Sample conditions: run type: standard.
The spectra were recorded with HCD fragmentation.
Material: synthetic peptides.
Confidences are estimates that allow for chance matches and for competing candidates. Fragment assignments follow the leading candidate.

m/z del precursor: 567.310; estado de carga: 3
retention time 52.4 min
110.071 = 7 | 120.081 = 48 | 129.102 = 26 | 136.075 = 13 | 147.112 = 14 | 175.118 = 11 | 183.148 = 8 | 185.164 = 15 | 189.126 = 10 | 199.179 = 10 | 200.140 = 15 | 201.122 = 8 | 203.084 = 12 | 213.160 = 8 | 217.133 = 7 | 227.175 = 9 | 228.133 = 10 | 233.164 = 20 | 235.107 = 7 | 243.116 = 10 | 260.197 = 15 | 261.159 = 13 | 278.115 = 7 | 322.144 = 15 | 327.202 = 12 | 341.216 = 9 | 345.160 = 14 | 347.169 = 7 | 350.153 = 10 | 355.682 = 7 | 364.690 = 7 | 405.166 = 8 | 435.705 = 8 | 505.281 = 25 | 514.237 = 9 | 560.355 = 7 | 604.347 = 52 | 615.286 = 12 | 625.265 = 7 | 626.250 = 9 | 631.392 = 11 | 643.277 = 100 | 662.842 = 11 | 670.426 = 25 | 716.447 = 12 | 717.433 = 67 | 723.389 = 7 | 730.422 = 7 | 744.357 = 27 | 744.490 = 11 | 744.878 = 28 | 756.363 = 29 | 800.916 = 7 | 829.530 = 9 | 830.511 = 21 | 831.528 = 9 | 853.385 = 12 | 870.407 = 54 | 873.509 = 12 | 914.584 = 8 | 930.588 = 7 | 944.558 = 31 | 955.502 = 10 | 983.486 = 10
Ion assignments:
m/z 147.112: y(1)+
m/z 260.197: y(2)+
m/z 505.281: y(4)+
m/z 604.347: y(5)+
m/z 717.433: y(6)+
m/z 830.511: y(7)+
m/z 944.558: y(8)+
m/z 514.237: b(4)+
m/z 643.277: b(5)+
m/z 322.144: b(5)++
m/z 756.363: b(6)+
m/z 870.407: b(7)+
m/z 435.705: b(7)++
m/z 983.486: b(8)+
m/z 129.102: y(1)-H2O+
m/z 625.265: b(5)-H2O+
m/z 626.250: b(5)-NH3+
m/z 853.385: b(7)-NH3+
m/z 615.286: a(5)+
m/z 185.164: internal LV-CO
m/z 199.179: internal IL-CO
m/z 200.140: internal IN-CO
m/z 213.160: internal LV
m/z 227.175: internal IL
m/z 228.133: internal IN
m/z 327.202: internal LVN
m/z 341.216: internal INI
m/z 345.160: internal VNM
Leading candidate: QRDNEINILVNMLK
Confidence: high, 99%
Other candidates: none close
Modified residues: none
Elemental formula: C72H126N22O23S
Monoisotopic mass: 1698.9087 Da
Explained intensity: 59%
Precursor neutral mass: 1698.908 Da